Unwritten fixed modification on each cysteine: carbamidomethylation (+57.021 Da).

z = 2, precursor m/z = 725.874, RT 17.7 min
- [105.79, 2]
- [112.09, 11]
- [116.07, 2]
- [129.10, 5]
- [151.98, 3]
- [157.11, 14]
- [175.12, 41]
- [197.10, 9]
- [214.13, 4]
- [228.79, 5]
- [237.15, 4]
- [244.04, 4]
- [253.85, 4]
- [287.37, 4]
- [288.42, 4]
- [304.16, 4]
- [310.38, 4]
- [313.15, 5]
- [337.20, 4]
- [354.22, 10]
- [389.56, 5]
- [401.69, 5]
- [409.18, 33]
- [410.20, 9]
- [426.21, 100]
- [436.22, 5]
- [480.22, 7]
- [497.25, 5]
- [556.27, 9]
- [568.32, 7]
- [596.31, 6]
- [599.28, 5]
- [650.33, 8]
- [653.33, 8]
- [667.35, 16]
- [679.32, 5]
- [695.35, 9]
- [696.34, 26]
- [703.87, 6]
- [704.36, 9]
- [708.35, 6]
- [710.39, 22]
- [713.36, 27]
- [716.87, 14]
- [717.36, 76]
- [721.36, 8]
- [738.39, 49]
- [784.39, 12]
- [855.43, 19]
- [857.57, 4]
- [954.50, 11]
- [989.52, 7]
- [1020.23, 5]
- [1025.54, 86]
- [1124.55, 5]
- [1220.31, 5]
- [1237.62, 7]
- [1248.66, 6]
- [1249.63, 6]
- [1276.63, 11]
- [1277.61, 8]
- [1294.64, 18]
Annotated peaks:
- 175.12: y1 +R
- 304.16: y2 +E
- 713.36: y7
- 784.39: y8 +A
- 855.43: y9 +A
- 954.50: y10 +V
- 1025.54: y11 +A
- 1237.62: y13 +PD
- 1294.64: y14 +G
- 214.13: b2 +RG
- 426.21: b4 +PD
- 497.25: b5 +A
- 596.31: b6 +V
- 667.35: b7 +A
- 738.39: b8 +A
- 989.52: b11 +PPG
- 1276.63: b14 +GTE
- 157.11: y1-H2O
- 599.28: y6-NH3
- 695.35: y7-H2O
- 696.34: y7-NH3
- 1277.61: y14-NH3
- 197.10: b2-NH3
- 409.18: b4-NH3
- 480.22: b5-NH3
- 650.33: b7-NH3
- 721.36: b8-NH3
- 568.32: a6
- 710.39: a8
- 716.87: parent-H2O++
- 717.36: parent-NH3++
- 313.15: PGGT internal
- 112.09: R-NH3 immonium
Peptide: RGPDAVAAPPGGTER, probability 0.99
Mods: none
Molecular formula: C60H99N21O21
Share of listed intensity explained: 82%
Precursor neutral mass: 1449.733 Da

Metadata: Sample details: run type: standard. Fragmentation was carried out by HCD. Origin: chemical peptide synthesis.